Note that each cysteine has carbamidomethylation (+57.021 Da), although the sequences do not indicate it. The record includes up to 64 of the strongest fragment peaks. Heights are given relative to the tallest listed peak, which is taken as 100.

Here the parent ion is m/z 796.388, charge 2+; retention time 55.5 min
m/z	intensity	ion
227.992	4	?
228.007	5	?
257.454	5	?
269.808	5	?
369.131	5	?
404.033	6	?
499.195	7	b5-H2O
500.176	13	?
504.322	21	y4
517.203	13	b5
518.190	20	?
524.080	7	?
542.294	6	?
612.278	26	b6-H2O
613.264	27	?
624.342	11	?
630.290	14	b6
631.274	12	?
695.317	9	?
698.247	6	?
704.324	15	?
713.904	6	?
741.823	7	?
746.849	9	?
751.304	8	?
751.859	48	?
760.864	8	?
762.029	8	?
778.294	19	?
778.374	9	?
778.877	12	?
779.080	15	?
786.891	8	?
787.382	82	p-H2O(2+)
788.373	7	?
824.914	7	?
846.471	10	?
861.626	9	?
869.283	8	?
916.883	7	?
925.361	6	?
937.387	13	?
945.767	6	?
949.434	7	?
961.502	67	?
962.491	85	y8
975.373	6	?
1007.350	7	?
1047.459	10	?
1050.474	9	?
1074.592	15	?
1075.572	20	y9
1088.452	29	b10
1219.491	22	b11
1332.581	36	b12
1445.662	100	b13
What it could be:
- DLGCALN[+0.9840]DIDMLLK (prob. 65%)

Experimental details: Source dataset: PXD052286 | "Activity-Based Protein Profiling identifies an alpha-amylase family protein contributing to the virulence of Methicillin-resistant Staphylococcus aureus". The sample analysed here came from Staphylococcus aureus. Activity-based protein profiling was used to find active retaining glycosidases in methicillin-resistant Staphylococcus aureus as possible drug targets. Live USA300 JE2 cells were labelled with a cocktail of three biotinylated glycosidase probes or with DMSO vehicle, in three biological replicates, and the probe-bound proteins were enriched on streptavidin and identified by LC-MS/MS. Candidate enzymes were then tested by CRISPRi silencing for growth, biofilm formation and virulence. Live cells labelled with biotinylated probes (2 µM) or DMSO, lysed in RIPA, streptavidin enrichment, on-bead trypsin digestion, C18 cleanup; nanoLC C18 60 min gradient, Orbitrap Exploris 480 DDA Top20; Proteome Discoverer 2.5. Sample conditions: strain: USA300 JE2; material: cells; medium: tryptic soy agar with 100 mM MgCl2; time: 24 h growth; extract: streptavidin enrichment of probe-labelled proteins. Digestion enzyme: trypsin. The method of fragmentation was CID.